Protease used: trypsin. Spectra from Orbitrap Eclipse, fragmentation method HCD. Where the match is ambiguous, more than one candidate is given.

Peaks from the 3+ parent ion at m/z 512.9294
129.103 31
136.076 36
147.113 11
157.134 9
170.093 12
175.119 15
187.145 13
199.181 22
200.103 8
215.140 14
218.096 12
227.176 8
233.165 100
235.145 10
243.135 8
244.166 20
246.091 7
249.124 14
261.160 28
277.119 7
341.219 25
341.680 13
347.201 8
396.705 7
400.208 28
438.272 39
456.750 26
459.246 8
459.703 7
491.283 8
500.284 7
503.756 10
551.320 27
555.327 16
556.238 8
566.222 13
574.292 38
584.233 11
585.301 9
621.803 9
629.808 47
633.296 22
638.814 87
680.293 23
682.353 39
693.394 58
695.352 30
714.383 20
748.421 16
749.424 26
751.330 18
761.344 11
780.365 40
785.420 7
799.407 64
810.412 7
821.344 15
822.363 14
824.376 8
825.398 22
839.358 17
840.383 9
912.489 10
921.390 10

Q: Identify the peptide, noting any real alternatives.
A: FLETESHPSAPPPK, probability 99%

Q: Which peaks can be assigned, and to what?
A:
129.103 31 y1-H2O
136.076 36 n/a
147.113 11 y1
157.134 9 n/a
170.093 12 n/a
175.119 15 n/a
187.145 13 n/a
199.181 22 n/a
200.103 8 n/a
215.140 14 n/a
218.096 12 n/a
227.176 8 n/a
233.165 100 a2
235.145 10 n/a
243.135 8 n/a
244.166 20 y2
246.091 7 n/a
249.124 14 n/a
261.160 28 b2
277.119 7 n/a
341.219 25 y3
341.680 13 n/a
347.201 8 y7^2
396.705 7 n/a
400.208 28 n/a
438.272 39 y4
456.750 26 n/a
459.246 8 y9^2
459.703 7 n/a
491.283 8 n/a
500.284 7 n/a
503.756 10 n/a
551.320 27 n/a
555.327 16 n/a
556.238 8 n/a
566.222 13 n/a
574.292 38 y11^2
584.233 11 n/a
585.301 9 n/a
621.803 9 n/a
629.808 47 y12-H2O^2
633.296 22 n/a
638.814 87 y12^2
680.293 23 n/a
682.353 39 n/a
693.394 58 y7
695.352 30 y13^2
714.383 20 n/a
748.421 16 n/a
749.424 26 n/a
751.330 18 n/a
761.344 11 n/a
780.365 40 n/a
785.420 7 n/a
799.407 64 n/a
810.412 7 n/a
821.344 15 n/a
822.363 14 n/a
824.376 8 n/a
825.398 22 n/a
839.358 17 n/a
840.383 9 n/a
912.489 10 n/a
921.390 10 n/a

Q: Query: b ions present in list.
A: b2.

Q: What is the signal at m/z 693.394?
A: m/z 693.394 = y7; the last 7 residues (PSAPPPK), charge 1+.

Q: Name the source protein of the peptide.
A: Thyroid hormone receptor interactor 11 (Trip11, A0A8C2LRS5), residues 1865 to 1878; it is shared, with other genes numbering 1.